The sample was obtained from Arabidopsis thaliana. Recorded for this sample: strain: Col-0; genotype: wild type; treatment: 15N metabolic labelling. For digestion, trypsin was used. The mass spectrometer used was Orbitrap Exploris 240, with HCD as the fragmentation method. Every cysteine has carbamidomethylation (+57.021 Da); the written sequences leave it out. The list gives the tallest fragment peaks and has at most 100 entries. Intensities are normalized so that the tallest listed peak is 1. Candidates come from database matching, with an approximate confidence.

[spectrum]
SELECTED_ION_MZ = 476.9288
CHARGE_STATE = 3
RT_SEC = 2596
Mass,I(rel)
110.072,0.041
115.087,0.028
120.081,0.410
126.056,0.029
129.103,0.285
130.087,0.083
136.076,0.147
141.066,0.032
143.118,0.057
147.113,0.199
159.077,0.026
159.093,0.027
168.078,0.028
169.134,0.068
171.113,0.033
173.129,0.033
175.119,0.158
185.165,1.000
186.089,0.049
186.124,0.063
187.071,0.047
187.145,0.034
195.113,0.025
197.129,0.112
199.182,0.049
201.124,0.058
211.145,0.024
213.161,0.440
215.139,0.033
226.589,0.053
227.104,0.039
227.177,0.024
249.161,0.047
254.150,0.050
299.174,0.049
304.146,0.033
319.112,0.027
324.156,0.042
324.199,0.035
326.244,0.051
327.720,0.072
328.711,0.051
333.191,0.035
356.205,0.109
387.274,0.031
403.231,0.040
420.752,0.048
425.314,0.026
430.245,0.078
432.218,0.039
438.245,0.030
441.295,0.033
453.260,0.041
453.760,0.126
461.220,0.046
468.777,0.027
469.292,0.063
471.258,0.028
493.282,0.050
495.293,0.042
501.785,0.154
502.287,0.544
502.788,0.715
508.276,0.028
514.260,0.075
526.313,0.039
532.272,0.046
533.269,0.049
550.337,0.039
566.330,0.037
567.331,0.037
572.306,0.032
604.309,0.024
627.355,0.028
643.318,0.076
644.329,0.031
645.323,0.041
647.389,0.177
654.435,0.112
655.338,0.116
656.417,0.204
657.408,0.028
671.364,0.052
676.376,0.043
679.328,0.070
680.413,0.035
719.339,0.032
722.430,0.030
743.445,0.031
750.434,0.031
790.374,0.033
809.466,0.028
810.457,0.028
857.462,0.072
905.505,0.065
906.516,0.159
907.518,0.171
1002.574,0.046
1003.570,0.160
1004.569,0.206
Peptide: RAQLGE(-h2o)IFELDR (outside chance, 35%); none of these (favoured, 65%)
Interpreted peaks: F immonium 120.081; y1 175.119; b3 356.205; y4-18 514.260; b4 469.292; y4 532.272; y3 403.231; b5 526.313; a4 441.295; b7 750.434; a7 722.430; precursor-17^3 471.258